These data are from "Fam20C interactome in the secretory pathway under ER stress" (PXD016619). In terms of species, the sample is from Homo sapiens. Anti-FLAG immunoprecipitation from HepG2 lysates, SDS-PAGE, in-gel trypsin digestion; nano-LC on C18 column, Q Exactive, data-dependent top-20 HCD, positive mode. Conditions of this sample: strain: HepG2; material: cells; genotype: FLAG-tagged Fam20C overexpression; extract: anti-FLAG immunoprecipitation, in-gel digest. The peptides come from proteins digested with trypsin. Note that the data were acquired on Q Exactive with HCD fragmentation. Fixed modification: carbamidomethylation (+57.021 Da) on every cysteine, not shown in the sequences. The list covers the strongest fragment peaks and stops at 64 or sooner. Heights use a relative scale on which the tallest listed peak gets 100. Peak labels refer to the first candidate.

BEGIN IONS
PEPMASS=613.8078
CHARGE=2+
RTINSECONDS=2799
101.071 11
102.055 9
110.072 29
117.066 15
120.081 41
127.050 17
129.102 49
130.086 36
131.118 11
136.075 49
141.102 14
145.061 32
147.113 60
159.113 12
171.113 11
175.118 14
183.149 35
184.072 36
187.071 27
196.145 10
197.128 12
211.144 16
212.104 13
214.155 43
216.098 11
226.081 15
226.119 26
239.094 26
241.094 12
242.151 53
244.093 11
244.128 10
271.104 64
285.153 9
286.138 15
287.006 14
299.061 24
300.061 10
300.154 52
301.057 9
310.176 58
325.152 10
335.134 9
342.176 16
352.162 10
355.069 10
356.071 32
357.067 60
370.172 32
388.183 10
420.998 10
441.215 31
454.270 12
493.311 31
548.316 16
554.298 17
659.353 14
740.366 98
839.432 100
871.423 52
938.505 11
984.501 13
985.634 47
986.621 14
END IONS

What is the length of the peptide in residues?
The peptide is 12 residues long.

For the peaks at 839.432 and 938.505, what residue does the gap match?
Gap: 99.073 | Match: valine (V) | Residue mass: 99.068

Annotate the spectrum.
y1+ 147.113 | y2+ 310.176 | y3+ 441.215 | y4+ 554.298 | y6+ 740.366 | y7+ 839.432 | y8+ 938.505 | b2+ 145.061 | b5+ 388.183 | y1-H2O+ 129.102 | y1-NH3+ 130.086 | b2-H2O+ 127.050 | b3-H2O+ 184.072 | b4-H2O+ 271.104 | b5-H2O+ 370.172 | a2+ 117.066 | int(GSV-H2O) 226.119 | int(GSV) 244.128 | int(VGE) 286.138 | int(GEL) 300.154 | immonium E 102.055 | immonium Y 136.075

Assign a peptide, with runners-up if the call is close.
GSGSVVGELMYK
How sure: confident, 99%

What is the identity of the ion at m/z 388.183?
For m/z 388.183, the assignment is b5+: the first 5 residues (GSGSV), charge 1+.

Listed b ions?
b2 and b5.

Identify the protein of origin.
Electrogenic aspartate/glutamate antiporter SLC25A12, mitochondrial (SLC25A12, O75746), residues 359 to 370.